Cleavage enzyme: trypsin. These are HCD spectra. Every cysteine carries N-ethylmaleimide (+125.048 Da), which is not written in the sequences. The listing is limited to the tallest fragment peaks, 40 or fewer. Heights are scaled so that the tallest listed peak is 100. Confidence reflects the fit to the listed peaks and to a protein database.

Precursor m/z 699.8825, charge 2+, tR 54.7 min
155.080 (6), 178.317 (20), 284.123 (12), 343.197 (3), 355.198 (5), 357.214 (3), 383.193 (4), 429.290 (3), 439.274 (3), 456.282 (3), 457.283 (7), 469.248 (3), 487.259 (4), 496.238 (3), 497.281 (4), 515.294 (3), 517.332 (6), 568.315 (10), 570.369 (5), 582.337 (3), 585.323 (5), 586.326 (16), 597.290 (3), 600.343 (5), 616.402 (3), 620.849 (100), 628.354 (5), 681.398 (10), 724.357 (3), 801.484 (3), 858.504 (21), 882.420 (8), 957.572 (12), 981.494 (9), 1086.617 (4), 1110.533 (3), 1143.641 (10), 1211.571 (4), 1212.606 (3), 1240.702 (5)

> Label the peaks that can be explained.
int PG 155.080, int PGE 284.123, int AVSV 357.214, int PGEV 383.193, y5 517.332, y6 616.402, y13^2 620.849, y8 801.484, y9 858.504, y10 957.572, y11 1086.617, y12 1143.641

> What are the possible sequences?
SAPGEVGNAVSVALK
Certainty: 99%
Next best: none close

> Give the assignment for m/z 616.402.
Peak m/z 616.402 -> y6: the last 6 residues (VSVALK), charge 1+.

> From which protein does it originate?
RHTO0S09e06546g1_1 (RHTO0S_09e06546g, A0A061B533, Rhodotorula toruloides), residues 27 to 41 (other genes whose proteins hold it: 2).

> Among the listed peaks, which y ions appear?
y5, y6, y8, y9, y10, y11, y12 and y13.

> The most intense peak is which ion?
The peak at m/z 620.849 comes from y13^2, that is, the last 13 residues (PGEVGNAVSVALK), charge 2+.